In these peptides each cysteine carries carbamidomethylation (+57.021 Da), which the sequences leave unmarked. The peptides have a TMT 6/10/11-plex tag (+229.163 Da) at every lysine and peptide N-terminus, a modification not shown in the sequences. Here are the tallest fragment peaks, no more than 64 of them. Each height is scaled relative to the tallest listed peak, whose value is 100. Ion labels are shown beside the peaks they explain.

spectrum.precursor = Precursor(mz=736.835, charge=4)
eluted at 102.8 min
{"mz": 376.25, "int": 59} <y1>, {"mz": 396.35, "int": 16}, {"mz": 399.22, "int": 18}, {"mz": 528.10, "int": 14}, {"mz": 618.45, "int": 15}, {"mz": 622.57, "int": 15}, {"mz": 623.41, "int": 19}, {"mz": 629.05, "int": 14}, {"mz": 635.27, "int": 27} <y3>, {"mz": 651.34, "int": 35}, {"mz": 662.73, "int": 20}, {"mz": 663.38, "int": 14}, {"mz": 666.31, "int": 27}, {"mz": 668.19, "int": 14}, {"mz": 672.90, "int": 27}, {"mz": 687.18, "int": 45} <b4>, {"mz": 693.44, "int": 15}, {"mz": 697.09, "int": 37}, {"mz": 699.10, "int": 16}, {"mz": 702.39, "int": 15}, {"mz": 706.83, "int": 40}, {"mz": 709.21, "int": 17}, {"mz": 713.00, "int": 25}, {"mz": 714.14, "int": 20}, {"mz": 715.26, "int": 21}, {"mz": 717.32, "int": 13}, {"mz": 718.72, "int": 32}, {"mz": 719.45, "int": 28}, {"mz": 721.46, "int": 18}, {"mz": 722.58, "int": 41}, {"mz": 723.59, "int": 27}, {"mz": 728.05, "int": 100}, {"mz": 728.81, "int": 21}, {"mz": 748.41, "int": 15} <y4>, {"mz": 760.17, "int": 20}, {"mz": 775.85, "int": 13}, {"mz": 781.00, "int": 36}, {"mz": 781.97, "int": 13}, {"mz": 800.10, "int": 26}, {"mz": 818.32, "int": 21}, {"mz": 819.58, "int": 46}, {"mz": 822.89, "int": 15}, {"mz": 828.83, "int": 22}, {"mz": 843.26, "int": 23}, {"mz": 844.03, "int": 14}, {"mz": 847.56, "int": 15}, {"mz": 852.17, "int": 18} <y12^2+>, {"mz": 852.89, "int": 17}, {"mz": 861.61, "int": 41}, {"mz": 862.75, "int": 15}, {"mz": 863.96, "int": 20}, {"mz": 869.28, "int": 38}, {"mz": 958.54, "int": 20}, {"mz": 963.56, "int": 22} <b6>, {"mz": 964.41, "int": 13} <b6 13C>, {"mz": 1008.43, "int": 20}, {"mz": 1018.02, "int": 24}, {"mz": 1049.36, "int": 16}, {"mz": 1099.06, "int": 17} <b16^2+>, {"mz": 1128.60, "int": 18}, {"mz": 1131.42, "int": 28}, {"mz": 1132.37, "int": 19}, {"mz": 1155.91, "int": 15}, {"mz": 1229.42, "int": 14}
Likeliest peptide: TIDQFEYDGCDNCDAYLQMK (0.90)
PTMs: only the fixed ones; Elemental formula: C120[13C]8H192N28[15N]2O43S3; Calculated mass: 2943.3131 Da; Intensity explained: 14%; Cleavages seen: 6 of 19; Protein match: Transcription elongation factor SPT4 (SUPT4H1, P63272); Protein positions: 24-43; Measured neutral mass: 2943.311 Da; Order not shown by the fragments: T1-Q4, F5-E6, Y7-D8, G9-Y16, Q18-M19

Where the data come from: Sample origin: Homo sapiens. Sample details: fraction: 18. The protein sample was treated with trypsin for digestion. Tandem mass spectra were obtained on Orbitrap Fusion Lumos by means of CID fragmentation. Low-resolution MS/MS; allow 0.5 m/z on fragment masses.